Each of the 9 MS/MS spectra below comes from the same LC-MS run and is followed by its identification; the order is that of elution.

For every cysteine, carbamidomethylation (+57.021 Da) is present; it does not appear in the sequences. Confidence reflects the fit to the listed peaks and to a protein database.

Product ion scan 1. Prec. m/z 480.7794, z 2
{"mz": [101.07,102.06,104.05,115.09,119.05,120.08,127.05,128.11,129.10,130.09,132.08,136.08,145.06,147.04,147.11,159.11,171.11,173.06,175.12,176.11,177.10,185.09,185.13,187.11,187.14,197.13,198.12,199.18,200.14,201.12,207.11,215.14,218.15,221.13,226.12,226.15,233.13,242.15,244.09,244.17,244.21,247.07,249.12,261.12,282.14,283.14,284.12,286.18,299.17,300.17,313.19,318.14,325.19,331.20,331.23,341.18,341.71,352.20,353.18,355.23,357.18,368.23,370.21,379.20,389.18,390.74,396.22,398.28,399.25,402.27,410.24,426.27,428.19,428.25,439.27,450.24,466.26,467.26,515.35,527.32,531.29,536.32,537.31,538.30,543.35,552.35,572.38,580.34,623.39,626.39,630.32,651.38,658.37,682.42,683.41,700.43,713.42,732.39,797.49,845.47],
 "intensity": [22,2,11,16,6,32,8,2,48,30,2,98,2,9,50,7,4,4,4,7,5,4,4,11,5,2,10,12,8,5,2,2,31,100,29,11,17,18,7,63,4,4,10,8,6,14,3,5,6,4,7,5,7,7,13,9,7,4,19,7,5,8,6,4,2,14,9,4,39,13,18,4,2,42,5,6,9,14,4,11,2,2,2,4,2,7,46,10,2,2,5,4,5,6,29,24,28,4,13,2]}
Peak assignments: 136.08 [Imm-Y]; 147.11 [y1]; 129.10 [y1-H2O]; 572.38 [y6]; 399.25 [y8(2+)]; 218.15 [y2]; 130.09 [y1-NH3]; 683.41 [y7-NH3]; 700.43 [y7]; 101.07 [Imm-Q]; 242.15 [GLA internal]; 233.13 [a2]; 467.26 [PQGLA internal]; 390.74 [y8-NH3(2+)]; 283.14 [PQG internal]; 797.49 [y8]; 402.27 [y4]; 331.23 [y3]; 580.34 [PQGLAL internal]; 396.22 [PQGL internal]; 200.14 [y2-H2O]; 261.12 [b2]; 355.23 [GLAL internal]; 370.21 [QGLA internal]; 299.17 [QGL internal]; 201.12 [y2-NH3]; 630.32 [b6]; 515.35 [y5]; 389.18 [b3]; 428.19 [b4-H2O]
ID: YPQGLALAK
Confidence: high
Could also be: n/a
From protein: Ras-related C3 botulinum toxin substrate 2 (RAC2, P15153); Organism: Homo sapiens

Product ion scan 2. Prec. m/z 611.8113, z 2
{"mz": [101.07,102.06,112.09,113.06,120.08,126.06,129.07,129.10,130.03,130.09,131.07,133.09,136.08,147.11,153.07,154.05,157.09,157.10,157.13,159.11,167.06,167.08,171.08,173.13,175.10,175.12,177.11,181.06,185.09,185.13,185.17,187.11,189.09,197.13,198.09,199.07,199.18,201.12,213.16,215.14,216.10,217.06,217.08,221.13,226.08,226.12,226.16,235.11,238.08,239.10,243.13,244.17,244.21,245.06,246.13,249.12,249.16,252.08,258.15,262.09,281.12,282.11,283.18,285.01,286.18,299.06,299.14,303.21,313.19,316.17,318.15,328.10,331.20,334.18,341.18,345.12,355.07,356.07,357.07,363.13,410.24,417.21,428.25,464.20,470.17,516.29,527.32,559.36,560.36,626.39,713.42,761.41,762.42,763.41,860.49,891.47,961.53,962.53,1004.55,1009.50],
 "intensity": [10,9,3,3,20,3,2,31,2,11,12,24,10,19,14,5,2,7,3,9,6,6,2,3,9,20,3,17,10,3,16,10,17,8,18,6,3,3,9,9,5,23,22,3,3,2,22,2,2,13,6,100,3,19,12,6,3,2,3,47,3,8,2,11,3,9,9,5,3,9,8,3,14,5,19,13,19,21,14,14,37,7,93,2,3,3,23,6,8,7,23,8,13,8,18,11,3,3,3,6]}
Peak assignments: 244.17 [y2]; 428.25 [y4]; 262.09 [b2]; 410.24 [y4-H2O]; 129.10 [y1-H2O]; 527.32 [y5]; 713.42 [y7]; 226.16 [y2-H2O]; 120.08 [Imm-F]; 245.06 [b2-NH3]; 147.11 [y1]; 198.09 [b2-CH4SO]; 860.49 [y8]; 331.20 [y3]; 363.13 [b3]; 345.12 [b3-H2O]; 130.09 [y1-NH3]; 185.09 [PS internal]; 187.11 [SV internal]; 159.11 [SV-CO internal]; 316.17 [FSV-H2O internal]; 299.14 [b3-CH4SO]; 197.13 [VP internal]; 157.10 [PS-CO internal]; 626.39 [y6]; 167.08 [PS-H2O internal]; 249.12 [TF internal]; 334.18 [FSV internal]; 216.10 [NT internal]; 221.13 [TF-CO internal]; 286.18 [SVV internal]; 962.53 [y9 M+1]; 961.53 [y9]; 313.19 [y3-H2O]; 235.11 [FS internal]
ID: M[Oxidation]NTFSVVPSPK
Confidence: high
Could also be: n/a

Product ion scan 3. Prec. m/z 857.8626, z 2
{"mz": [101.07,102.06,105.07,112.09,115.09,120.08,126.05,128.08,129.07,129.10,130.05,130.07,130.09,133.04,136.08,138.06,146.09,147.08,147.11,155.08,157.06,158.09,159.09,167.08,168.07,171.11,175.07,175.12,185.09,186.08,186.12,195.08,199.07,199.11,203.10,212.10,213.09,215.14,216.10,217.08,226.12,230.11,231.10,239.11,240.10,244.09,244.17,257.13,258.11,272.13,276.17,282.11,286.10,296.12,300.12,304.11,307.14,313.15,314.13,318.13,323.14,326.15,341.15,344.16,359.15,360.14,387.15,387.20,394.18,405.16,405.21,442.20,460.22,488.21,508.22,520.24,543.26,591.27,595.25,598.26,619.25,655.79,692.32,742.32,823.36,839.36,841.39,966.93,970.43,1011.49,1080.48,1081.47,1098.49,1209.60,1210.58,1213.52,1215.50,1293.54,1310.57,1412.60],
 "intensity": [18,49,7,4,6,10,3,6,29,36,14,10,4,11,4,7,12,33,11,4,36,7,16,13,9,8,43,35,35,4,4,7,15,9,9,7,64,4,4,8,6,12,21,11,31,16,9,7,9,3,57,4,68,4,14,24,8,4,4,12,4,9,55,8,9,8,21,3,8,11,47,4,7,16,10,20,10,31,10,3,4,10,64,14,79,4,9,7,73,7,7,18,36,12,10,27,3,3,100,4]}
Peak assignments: 1310.57 [y11]; 823.36 [y7]; 970.43 [y8]; 286.10 [b3-H2O]; 213.09 [PD internal]; 692.32 [y6]; 276.17 [y2]; 341.15 [PDQ internal]; 102.06 [Imm-E]; 405.21 [y3]; 175.07 [b2]; 1098.49 [y9]; 157.06 [b2-H2O]; 175.12 [y1]; 185.09 [PD-CO internal]; 147.08 [a2]; 591.27 [y5]; 1213.52 [y10]; 304.11 [b3]; 387.15 [b4-H2O]; 231.10 [ET internal]; 520.24 [y4]; 1081.47 [y9-NH3]; 101.07 [Imm-Q]; 244.09 [DQ internal]; 488.21 [PDQF internal]; 199.07 [SE-H2O internal]; 300.12 [SET-H2O internal]; 318.13 [SET internal]; 405.16 [b4]; 120.08 [Imm-F]; 655.79 [y11(2+)]; 203.10 [ET-CO internal]; 199.11 [TP internal]; 171.11 [TP-CO internal]; 217.08 [SE internal]; 158.09 [y1-NH3]; 1080.48 [y9-H2O]; 619.25 [PDQFM internal]; 314.13 [TPD internal]; 112.09 [Imm-R-NH3]; 216.10 [DQ-CO internal]; 296.12 [TPD-H2O internal]; 1293.54 [y11-NH3]; 387.20 [y3-H2O]
ID: SSETPDQFMTADETR
Confidence: high
Could also be: n/a
From protein: CD44 antigen (CD44, P16070); Organism: Homo sapiens
Probably co-isolated: QQSCPTGLVFSNSCK/2 at m/z 856.89, with 147.11 [y1]; 257.13 [b2]; 307.14 [y2]; 344.16 [b3]; 394.18 [y3]; 508.22 [y4]; 595.25 [y5]; 742.32 [y6]; 841.39 [y7]; 1011.49 [y9]; 1209.60 [y11]

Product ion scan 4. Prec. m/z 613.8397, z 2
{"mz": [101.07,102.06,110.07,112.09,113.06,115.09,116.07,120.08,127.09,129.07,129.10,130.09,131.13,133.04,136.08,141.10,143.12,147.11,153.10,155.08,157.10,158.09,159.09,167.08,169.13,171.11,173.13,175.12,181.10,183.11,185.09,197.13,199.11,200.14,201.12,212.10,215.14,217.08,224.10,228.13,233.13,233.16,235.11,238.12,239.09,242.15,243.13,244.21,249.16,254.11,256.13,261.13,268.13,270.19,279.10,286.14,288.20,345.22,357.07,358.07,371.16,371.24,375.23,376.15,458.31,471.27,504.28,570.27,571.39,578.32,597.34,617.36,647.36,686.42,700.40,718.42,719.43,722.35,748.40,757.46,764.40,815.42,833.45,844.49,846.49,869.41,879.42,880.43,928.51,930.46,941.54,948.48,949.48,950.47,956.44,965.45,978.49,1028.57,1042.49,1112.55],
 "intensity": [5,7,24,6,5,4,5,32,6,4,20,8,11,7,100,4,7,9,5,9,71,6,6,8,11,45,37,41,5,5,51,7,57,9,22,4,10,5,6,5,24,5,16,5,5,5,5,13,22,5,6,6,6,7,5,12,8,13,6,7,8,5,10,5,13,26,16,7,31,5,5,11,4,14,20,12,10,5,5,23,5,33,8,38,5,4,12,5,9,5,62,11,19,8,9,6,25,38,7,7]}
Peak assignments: 941.54 [y9]; 199.11 [b2]; 171.11 [a2]; 175.12 [y1]; 1028.57 [y10]; 844.49 [y8]; 571.39 [y5]; 471.27 [y9(2+)]; 757.46 [y7]; 686.42 [y6]; 458.31 [y4]; 345.22 [y3]; 286.14 [b3]; 288.20 [y2]; 371.16 [PSAD internal]; 270.19 [y2-H2O]; 158.09 [y1-NH3]; 256.13 [PSA internal]; 112.09 [Imm-R-NH3]; 268.13 [b3-H2O]; 238.12 [PSA-H2O internal]; 181.10 [b2-H2O]
ID: TPSPSADLLGLR
Confidence: high
Could also be: n/a
From protein: AP-2 complex subunit alpha-1 (AP2A1, O95782); Organism: Homo sapiens

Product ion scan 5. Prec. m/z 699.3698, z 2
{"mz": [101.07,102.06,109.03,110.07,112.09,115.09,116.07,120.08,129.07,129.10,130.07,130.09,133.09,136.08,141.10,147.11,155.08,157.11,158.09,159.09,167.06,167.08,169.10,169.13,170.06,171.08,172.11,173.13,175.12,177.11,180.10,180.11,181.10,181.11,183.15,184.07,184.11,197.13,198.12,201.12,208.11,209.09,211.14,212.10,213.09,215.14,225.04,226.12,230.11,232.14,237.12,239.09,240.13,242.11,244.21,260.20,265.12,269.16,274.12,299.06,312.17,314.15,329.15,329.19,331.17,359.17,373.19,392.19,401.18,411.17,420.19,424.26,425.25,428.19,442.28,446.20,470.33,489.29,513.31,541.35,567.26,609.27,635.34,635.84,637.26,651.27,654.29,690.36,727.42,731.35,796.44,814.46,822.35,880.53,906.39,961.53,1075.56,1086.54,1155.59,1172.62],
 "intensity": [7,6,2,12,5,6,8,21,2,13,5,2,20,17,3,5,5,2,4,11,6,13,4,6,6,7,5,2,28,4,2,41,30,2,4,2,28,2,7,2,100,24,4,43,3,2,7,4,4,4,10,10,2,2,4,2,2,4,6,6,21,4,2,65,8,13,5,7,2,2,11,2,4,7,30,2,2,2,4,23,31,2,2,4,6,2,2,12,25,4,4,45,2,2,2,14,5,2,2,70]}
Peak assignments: 208.11 [b2-H2O]; 1172.62 [y10]; 329.19 [y3]; 814.46 [y7]; 212.10 [PN internal]; 567.26 [b5-NH3]; 442.28 [y4]; 184.11 [PN-CO internal]; 175.12 [y1]; 727.42 [y6]; 209.09 [b2-NH3]; 541.35 [y5]; 312.17 [y3-NH3]; 120.08 [Imm-F]; 961.53 [y8]; 359.17 [PNF internal]; 690.36 [prec-H2O(2+)]; 159.09 [Imm-W]; 420.19 [b4-NH3]; 101.07 [a1]; 198.12 [a2]; 274.12 [SW internal]; 1075.56 [y9]; 155.08 [PG internal]; 373.19 [SWV internal]; 112.09 [Imm-R-NH3]; 158.09 [y1-NH3]; 183.15 [LP-CO internal]; 425.25 [y4-NH3]; 226.12 [b2]; 731.35 [PNFSWV internal]; 232.14 [y2]; 211.14 [LP internal]; 796.44 [y7-H2O]; 1155.59 [y10-NH3]; 654.29 [b6-NH3]; 446.20 [PNFS internal]; 424.26 [y4-H2O]; 635.34 [y11(2+)]; 157.11 [y1-H2O]
ID: QPPNFSWVLPGR
Confidence: high
Could also be: n/a
From protein: Dual specificity protein phosphatase 23 (DUSP23, Q9BVJ7); Organism: Homo sapiens

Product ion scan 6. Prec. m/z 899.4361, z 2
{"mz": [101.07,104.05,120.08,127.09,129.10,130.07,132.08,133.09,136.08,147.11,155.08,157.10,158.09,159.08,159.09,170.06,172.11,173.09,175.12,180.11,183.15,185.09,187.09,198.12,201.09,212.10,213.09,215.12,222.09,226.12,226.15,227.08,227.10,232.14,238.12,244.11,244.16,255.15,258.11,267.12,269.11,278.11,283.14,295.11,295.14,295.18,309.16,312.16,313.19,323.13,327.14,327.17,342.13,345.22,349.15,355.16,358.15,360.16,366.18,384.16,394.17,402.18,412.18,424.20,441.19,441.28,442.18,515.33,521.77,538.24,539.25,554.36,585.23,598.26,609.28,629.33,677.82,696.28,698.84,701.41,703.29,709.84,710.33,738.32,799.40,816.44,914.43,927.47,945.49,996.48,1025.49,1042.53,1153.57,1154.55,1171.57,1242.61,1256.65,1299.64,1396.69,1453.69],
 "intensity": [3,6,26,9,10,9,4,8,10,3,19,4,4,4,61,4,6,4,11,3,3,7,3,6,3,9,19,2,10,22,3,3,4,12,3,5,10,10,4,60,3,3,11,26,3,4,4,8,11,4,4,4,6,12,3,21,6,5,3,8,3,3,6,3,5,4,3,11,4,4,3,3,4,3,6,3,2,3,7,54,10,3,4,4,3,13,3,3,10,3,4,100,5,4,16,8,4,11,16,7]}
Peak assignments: 1042.53 [y9]; 159.09 [Imm-W]; 701.41 [y6]; 226.12 [PGA internal]; 355.16 [PGAE internal]; 155.08 [GP internal]; 1171.57 [y10]; 1396.69 [y13]; 816.44 [y7]; 345.22 [y3]; 232.14 [y2]; 283.14 [GPGA internal]; 1299.64 [y12]; 175.12 [y1]; 515.33 [y5]; 127.09 [GP-CO internal]; 212.10 [GPG internal]; 384.16 [b4-H2O]; 1242.61 [y11]; 698.84 [y13(2+)]; 1453.69 [y14]; 342.13 [PED internal]; 609.28 [b7-H2O]; 244.11 [WG internal]; 1153.57 [y10-H2O]; 258.11 [GAE internal]; 1154.55 [y10-NH3]; 327.14 [b3-H2O]; 738.32 [b8-H2O]; 159.08 [b2]; 521.77 [y9(2+)]; 158.09 [y1-NH3]; 538.24 [b6-H2O]; 173.09 [AE-CO internal]; 441.28 [y4-NH3]; 585.23 [PEDWG internal]; 227.10 [EP internal]; 201.09 [AE internal]; 402.18 [b4]; 799.40 [y7-NH3]; 927.47 [y8-H2O]; 215.12 [y2-NH3]
ID: GTWGPGAEPEDWGILGR
Confidence: fairly high
Could also be: n/a
From protein: Apolipoprotein B receptor (APOBR, Q0VD83); Organism: Homo sapiens

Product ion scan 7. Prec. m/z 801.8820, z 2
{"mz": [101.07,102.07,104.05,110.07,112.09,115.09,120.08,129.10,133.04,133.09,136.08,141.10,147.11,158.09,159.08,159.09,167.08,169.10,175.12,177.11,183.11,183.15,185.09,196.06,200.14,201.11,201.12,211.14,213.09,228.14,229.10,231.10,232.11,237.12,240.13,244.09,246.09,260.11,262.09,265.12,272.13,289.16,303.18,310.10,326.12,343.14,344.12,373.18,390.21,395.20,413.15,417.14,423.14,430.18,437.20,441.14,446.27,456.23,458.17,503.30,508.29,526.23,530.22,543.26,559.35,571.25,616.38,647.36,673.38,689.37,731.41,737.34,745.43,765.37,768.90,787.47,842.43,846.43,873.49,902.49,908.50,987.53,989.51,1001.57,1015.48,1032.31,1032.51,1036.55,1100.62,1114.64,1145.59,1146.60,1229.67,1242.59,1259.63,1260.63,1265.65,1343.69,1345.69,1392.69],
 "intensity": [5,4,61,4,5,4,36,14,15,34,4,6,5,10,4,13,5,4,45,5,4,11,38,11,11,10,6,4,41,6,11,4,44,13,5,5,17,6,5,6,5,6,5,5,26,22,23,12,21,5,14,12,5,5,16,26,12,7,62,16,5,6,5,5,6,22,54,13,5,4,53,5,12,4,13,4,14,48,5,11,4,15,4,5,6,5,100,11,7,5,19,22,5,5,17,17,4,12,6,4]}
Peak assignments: 1032.51 [y8]; 458.17 [b4]; 104.05 [Imm-M]; 616.38 [y5]; 731.41 [y6]; 846.43 [y7]; 175.12 [y1]; 213.09 [b2]; 185.09 [a2]; 441.14 [b4-NH3]; 326.12 [b3-H2O]; 344.12 [b3]; 571.25 [b5]; 1146.60 [y9 M+1]; 343.14 [PMN internal]; 390.21 [y3]; 1145.59 [y9]; 1260.63 [y10 M+1]; 246.09 [MN internal]; 1259.63 [y10]; 503.30 [y4]; 159.09 [Imm-W]; 417.14 [WDD internal]; 373.18 [y3-NH3]; 200.14 [NI-CO internal]; 229.10 [PM internal]; 158.09 [y1-NH3]; 201.11 [PM-CO internal]; 456.23 [PMNI internal]; 289.16 [y2]; 1015.48 [y8-NH3]; 228.14 [NI internal]; 543.26 [a5]; 112.09 [Imm-R-NH3]; 1242.59 [y10-NH3]; 430.18 [a4]; 530.22 [IWDD internal]; 272.13 [y2-NH3]
ID: DPMNIWDDIITNR
Confidence: high
Could also be: n/a
From protein: DNA-dependent protein kinase catalytic subunit (PRKDC, P78527); Organism: Homo sapiens

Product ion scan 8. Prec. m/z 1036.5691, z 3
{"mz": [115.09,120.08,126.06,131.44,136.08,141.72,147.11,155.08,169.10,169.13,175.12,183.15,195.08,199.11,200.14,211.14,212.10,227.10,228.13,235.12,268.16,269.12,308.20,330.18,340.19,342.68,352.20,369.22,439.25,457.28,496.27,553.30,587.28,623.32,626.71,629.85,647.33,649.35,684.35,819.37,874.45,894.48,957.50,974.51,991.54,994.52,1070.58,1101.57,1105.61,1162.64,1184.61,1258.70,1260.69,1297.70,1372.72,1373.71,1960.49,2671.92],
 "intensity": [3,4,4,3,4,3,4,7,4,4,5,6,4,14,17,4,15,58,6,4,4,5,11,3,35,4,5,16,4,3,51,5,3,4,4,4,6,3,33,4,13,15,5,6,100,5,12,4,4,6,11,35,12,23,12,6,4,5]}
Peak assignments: 991.54 [y9]; 227.10 [PE internal]; 496.27 [y9(2+)]; 1258.70 [y12]; 340.19 [LPE internal]; 684.35 [y6]; 1297.70 [b13]; 200.14 [a2]; 369.22 [y3]; 212.10 [NP internal]; 894.48 [y8]; 199.11 [PE-CO internal]; 874.45 [b8]; 1372.72 [y13]; 1184.61 [b12]; 308.20 [LPP internal]; 155.08 [PG internal]; 228.13 [b2]; 974.51 [y9-NH3]; 183.15 [LP-CO internal]; 647.33 [PAPHIM internal]; 269.12 [NPG internal]; 175.12 [y1]; 352.20 [y3-NH3]; 553.30 [PELVN internal]; 342.68 [y6(2+)]; 235.12 [PH internal]; 629.85 [y12(2+)]; 439.25 [PELV internal]; 268.16 [GLP internal]; 169.10 [PA internal]; 623.32 [PPLPSM internal]; 211.14 [LP internal]; 649.35 [b13(2+)]
ID: NLPAPHIMPGVGLPELVNPGLPPLPSMPPR
Confidence: fairly high
Could also be: n/a
From protein: Golgi reassembly-stacking protein 2 (GORASP2, Q9H8Y8); Organism: Homo sapiens

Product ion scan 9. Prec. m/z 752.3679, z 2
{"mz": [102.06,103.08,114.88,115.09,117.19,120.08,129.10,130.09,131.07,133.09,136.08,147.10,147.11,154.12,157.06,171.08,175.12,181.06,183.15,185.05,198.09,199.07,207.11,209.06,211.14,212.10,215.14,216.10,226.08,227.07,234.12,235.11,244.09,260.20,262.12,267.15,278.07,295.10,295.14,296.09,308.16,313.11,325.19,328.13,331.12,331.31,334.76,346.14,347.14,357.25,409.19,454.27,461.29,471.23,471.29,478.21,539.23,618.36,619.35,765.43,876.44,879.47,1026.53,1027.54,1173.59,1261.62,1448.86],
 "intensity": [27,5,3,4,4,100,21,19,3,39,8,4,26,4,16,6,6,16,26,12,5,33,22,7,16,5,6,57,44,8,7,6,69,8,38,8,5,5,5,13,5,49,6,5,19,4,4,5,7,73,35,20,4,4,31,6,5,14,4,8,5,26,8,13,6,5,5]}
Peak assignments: 120.08 [Imm-F]; 357.25 [y3]; 244.09 [b2]; 216.10 [a2]; 313.11 [b3-H2O]; 226.08 [b2-H2O]; 262.12 [FN internal]; 409.19 [FFN internal]; 471.29 [y4]; 102.06 [Imm-E]; 147.11 [y1]; 879.47 [y7]; 183.15 [PL-CO internal]; 207.11 [SF-CO internal]; 129.10 [y1-H2O]; 454.27 [y4-NH3]; 130.09 [y1-NH3]; 331.12 [b3]; 211.14 [PL internal]; 618.36 [y5]; 765.43 [y6]; 227.07 [b2-NH3]; 1026.53 [y8]; 267.15 [FF-CO internal]; 260.20 [y2]; 234.12 [FN-CO internal]; 235.11 [SF internal]; 325.19 [NPL internal]; 212.10 [NP internal]; 295.14 [FF internal]
ID: NESFFNFFNPLK
Confidence: high
Could also be: n/a
From protein: Nucleosome assembly protein 1-like 4 (NAP1L4, Q99733); Organism: Homo sapiens

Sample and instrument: The origin of the sample is Homo sapiens. MS2 fragmentation method: HCD.